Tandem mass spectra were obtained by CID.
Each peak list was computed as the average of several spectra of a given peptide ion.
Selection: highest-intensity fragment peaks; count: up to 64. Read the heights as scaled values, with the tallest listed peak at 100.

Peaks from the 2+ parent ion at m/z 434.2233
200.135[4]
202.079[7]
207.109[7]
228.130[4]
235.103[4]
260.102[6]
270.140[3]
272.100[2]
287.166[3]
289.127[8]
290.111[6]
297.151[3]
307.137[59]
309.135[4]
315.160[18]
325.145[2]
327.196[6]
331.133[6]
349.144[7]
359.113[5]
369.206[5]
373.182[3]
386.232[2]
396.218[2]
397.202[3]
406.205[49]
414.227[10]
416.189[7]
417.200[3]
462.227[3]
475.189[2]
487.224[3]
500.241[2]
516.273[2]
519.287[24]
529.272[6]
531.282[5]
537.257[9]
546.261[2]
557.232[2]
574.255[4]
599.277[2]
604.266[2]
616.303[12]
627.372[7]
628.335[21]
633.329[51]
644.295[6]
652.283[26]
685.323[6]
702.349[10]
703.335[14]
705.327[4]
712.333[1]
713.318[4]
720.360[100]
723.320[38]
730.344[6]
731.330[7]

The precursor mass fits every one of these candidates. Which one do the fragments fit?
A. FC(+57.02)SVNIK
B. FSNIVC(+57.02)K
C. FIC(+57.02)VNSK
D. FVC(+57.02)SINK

B = FSNIVC(+57.02)K.

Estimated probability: 99%
Explained peaks:
| m/z | ion |
|---|---|
| 200.135 | internal NI-28 |
| 202.079 | internal SN |
| 207.109 | a2 |
| 228.130 | internal NI |
| 235.103 | b2 |
| 260.102 | internal VC(+57.02) |
| 289.127 | y2-18 |
| 290.111 | y2-17 |
| 297.151 | internal SNI-18 |
| 307.137 | y2 |
| 315.160 | internal SNI |
| 327.196 | internal NIV |
| 331.133 | b3-18 |
| 349.144 | b3 |
| 373.182 | internal IVC(+57.02) |
| 406.205 | y3 |
| 414.227 | internal SNIV |
| 462.227 | b4 |
| 487.224 | internal NIVC(+57.02) |
| 519.287 | y4 |
| 616.303 | y5-17 |
| 633.329 | y5 |
| 702.349 | y6-18 |
| 720.360 | y6 |